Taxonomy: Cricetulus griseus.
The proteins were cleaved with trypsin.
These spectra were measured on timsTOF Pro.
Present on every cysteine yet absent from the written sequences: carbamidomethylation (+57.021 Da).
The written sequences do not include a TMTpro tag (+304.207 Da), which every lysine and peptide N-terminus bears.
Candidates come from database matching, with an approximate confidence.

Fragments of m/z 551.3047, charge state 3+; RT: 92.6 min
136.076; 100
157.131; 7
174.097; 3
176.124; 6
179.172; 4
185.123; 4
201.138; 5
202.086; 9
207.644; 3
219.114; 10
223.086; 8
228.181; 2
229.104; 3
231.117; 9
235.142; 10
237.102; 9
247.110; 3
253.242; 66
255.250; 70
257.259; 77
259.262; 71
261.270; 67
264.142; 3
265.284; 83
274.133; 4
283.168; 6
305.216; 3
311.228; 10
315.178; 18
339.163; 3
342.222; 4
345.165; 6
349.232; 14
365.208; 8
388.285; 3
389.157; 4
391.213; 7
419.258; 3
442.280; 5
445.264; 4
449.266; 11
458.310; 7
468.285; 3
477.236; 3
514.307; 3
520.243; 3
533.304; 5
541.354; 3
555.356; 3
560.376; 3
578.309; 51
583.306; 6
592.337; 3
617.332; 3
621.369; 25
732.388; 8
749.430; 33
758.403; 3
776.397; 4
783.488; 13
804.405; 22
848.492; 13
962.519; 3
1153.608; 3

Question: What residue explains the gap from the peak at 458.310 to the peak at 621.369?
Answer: The peaks are 163.059 apart, matching tyrosine (Y) with residue mass 163.063.

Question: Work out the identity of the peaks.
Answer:
458.31 → y4
621.37 → y5 +Y
749.43 → y6 +Q
848.49 → y7 +V
449.27 → b2 +SG
578.31 → b3 +E
804.41 → b5 +PE
136.08 → imm(Y)
305.22 → intact tag

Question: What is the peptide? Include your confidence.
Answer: {"SGEPEVQYVALR": "secure, 99%"}